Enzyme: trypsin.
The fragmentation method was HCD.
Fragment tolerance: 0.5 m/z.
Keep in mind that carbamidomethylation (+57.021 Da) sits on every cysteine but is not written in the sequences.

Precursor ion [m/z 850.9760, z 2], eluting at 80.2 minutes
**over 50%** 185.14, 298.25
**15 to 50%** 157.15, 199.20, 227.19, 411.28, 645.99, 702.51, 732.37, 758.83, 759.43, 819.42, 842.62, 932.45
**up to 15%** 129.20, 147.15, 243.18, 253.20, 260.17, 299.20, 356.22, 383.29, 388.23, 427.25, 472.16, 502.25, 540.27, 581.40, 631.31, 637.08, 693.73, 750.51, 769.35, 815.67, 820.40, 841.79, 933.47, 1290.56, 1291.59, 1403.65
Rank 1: AILLENDLSTENKLK (secure, 99%)
PTMs: none | Calculated monoisotopic mass: 1699.9356 Da | Mass error: +1.1 ppm | Intensity explained: 75% | Backbone bonds with an ion: 13 of 14 | Observed mass: 1699.937 Da | Residues the ladder does not order: N6-D7
Explained peaks: 147.15 is y1 | 260.17 is y2 | 388.23 is y3 | 502.25 is y4 | 631.31 is y5 | 732.37 is y6 | 819.42 is y7 | 932.45 is y8 | 581.40 is y10++ | 1290.56 is y11 | 645.99 is y11++ | 1403.65 is y12 | 702.51 is y12++ | 758.83 is y13++ | 815.67 is y14++ | 185.14 is b2 | 298.25 is b3 | 411.28 is b4 | 540.27 is b5 | 769.35 is b7 | 243.18 is y2-NH3 | 157.15 is a2 | 383.29 is a4 | 841.79 is precursor-H2O++ | 820.40 is y7 M+1 | 933.47 is y8 M+1 | 1291.59 is y11 M+1